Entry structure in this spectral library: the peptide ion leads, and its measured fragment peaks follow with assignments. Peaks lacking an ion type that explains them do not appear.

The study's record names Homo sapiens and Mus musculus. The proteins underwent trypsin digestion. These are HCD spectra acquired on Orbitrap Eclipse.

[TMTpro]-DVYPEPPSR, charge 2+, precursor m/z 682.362
136.076 | 3 <immonium Y>
157.108 | 1 <y1-H2O+>
158.092 | 2 <y1-NH3+>
175.119 | 13 <y1+>
185.092 | 2 <internal PS>
195.113 | 2 <internal PP>
199.108 | 1 <internal PE-CO>
227.102 | 4 <internal PE>
245.124 | 2 <y2-NH3+>
262.151 | 1 <y2+>
282.145 | 3 <internal PPS>
305.214 | 2 <whole tag>
324.155 | 2 <internal PEP>
342.177 | 11 <y3-NH3+>
359.204 | 3 <y3+>
390.166 | 1 <internal YPE>
420.241 | 25 <b1+>
438.246 | 7 <y4-H2O+>
439.230 | 38 <y4-NH3+>
456.257 | 100 <y4+>
491.315 | 5 <a2+>
519.310 | 17 <b2+>
654.378 | 5 <a3+>
664.363 | 1 <b3-H2O+>
665.325 | 5 <y6-NH3+>
673.359 | 1 <parent-H2O++>
779.427 | 2 <b4+>
828.389 | 2 <y7-NH3+>
845.414 | 6 <y7+>
880.472 | 6 <a5+>
908.467 | 17 <b5+>
944.483 | 44 <y8+>
Conf.: secure, 99%

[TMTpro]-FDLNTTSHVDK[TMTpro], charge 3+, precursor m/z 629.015
120.081 | 17 <immonium F>
197.103 | 12 <internal SH-CO>
198.087 | 7 <internal NT-H2O>
207.087 | 3 <internal SH-H2O>
209.140 | 18 <internal HV-CO>
216.098 | 4 <internal NT>
225.098 | 22 <internal SH>
228.134 | 3 <internal LN>
237.135 | 10 <internal HV>
305.215 | 25 <whole tag>
324.167 | 4 <internal SHV>
326.146 | 4 <internal TSH>
352.162 | 6 <internal HVD>
401.741 | 10 <y4++>
424.288 | 6 <a1+>
439.194 | 4 <internal SHVD>
451.320 | 80 <y1+>
452.283 | 23 <b1+>
548.336 | 3 <y2-H2O+>
566.347 | 96 <y2+>
567.310 | 100 <b2+>
601.811 | 7 <b8-H2O++>
652.399 | 8 <a3+>
660.349 | 3 <b9++>
665.416 | 69 <y3+>
680.394 | 62 <b3+>
717.865 | 3 <b10++>
766.442 | 7 <a4+>
794.438 | 66 <b4+>
802.475 | 20 <y4+>
867.489 | 5 <a5+>
871.497 | 3 <y5-H2O+>
877.474 | 14 <b5-H2O+>
889.507 | 15 <y5+>
895.485 | 19 <b5+>
968.538 | 4 <a6+>
978.522 | 16 <b6-H2O+>
990.555 | 6 <y6+>
996.533 | 14 <b6+>
1055.570 | 7 <a7+>
1065.554 | 31 <b7-H2O+>
1083.565 | 25 <b7+>
1091.601 | 3 <y7+>
Conf.: secure, 99%

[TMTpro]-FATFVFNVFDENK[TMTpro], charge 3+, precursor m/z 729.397
120.081 | 76 <immonium F>
186.124 | 7 <internal NV-CO>
214.119 | 2 <internal NV>
217.082 | 2 <internal DE-CO>
219.149 | 6 <internal FV-CO>
234.124 | 2 <internal FN-CO>
235.108 | 4 <internal FD-CO>
245.077 | 3 <internal DE>
247.144 | 4 <internal FV>
262.119 | 20 <internal FN>
263.103 | 5 <internal FD>
305.215 | 19 <whole tag>
361.187 | 6 <internal VFN>
362.171 | 1 <internal VFD>
392.146 | 1 <internal FDE>
424.288 | 4 <a1+>
451.320 | 23 <y1+>
452.283 | 18 <b1+>
495.325 | 2 <a2+>
523.320 | 20 <b2+>
548.337 | 3 <y2-NH3+>
565.363 | 23 <y2+>
596.373 | 4 <a3+>
606.357 | 31 <b3-H2O+>
624.368 | 51 <b3+>
676.395 | 6 <y3-H2O+>
677.382 | 2 <y3-NH3+>
694.406 | 14 <y3+>
743.441 | 16 <a4+>
753.425 | 19 <b4-H2O+>
771.436 | 100 <b4+>
791.421 | 2 <y4-H2O+>
792.408 | 3 <y4-NH3+>
809.432 | 19 <y4+>
842.509 | 7 <a5+>
852.495 | 1 <b5-H2O+>
870.504 | 66 <b5+>
938.490 | 2 <y5-H2O+>
939.478 | 2 <y5-NH3+>
956.501 | 18 <y5+>
989.578 | 2 <a6+>
1017.573 | 11 <b6+>
1055.569 | 1 <y6+>
1103.621 | 2 <a7+>
1131.615 | 9 <b7+>
1169.613 | 1 <y7+>
Conf.: secure, 99%

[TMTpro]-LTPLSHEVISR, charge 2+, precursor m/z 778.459
158.092 | 21 <y1-NH3+>
175.119 | 71 <y1+>
245.124 | 16 <y2-NH3+>
262.151 | 23 <y2+>
305.215 | 72 <whole tag>
348.167 | 23 <internal HEV-H2O>
354.141 | 24 <internal SHE>
366.177 | 20 <internal HEV>
375.235 | 14 <y3+>
390.304 | 69 <a1+>
418.299 | 100 <b1+>
435.234 | 15 <internal PLSH>
453.208 | 15 <internal SHEV>
468.285 | 18 <b6-H2O++>
474.304 | 56 <y4+>
491.350 | 11 <a2+>
501.336 | 11 <b2-H2O+>
519.347 | 60 <b2+>
541.813 | 51 <b7++>
542.313 | 56 <b7++ isotope>
564.279 | 30 <internal PLSHE>
603.347 | 22 <y5+>
663.346 | 38 <internal PLSHEV>
729.484 | 22 <b4+>
740.404 | 23 <y6+>
798.507 | 19 <b5-H2O+>
816.515 | 39 <b5+>
827.436 | 20 <y7+>
1020.551 | 13 <y9-NH3+>
1037.574 | 55 <y9+>
1082.615 | 11 <b7+>
1138.628 | 20 <y10+>
Conf.: secure, 99%